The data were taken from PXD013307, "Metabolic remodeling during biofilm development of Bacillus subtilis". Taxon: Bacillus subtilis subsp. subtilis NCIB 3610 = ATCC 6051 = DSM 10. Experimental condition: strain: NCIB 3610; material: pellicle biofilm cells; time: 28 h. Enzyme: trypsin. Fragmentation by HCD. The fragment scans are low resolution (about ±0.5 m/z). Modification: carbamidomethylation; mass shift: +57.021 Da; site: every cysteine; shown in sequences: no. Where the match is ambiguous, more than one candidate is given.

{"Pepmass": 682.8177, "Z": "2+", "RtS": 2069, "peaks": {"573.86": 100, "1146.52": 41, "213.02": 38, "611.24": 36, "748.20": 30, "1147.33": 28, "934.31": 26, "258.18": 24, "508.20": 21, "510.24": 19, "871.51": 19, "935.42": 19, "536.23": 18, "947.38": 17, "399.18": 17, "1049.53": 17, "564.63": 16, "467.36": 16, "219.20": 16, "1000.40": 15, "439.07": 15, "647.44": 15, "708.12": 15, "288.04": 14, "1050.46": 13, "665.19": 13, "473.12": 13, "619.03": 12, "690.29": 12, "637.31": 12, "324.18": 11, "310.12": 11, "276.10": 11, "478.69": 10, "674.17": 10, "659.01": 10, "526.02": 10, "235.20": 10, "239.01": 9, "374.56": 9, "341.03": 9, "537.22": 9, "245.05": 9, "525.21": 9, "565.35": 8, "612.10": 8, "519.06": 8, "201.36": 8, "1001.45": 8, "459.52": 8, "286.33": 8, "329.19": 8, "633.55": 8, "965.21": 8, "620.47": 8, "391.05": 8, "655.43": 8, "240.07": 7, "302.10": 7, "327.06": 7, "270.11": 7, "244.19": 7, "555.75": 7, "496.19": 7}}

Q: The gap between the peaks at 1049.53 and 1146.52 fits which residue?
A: The gap amounts to 96.99; the matching residue is proline (P) at residue mass 97.05.

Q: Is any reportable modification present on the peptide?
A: No modifications to list.

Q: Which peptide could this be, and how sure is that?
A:
1) AFPDWHTAYEK | 0.99

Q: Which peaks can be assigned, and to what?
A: y9++ 573.86 | y9 1146.52 | y5 611.24 | y6 748.20 | y9 iso1 1147.33 | y7 934.31 | y2-H2O 258.18 | y4 510.24 | y7 iso1 935.42 | y8 1049.53 | b2 219.20 | y3 439.07 | y10++ 647.44 | a3 288.04 | y8 iso1 1050.46 | y2 276.10 | y6++ 374.56 | y8++ 525.21 | y5 iso1 612.10

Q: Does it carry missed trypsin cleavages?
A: Missed sites: 0.

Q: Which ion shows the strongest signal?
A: Peak m/z 573.86 -> y9++: the last 9 residues (PDWHTAYEK), charge 2+.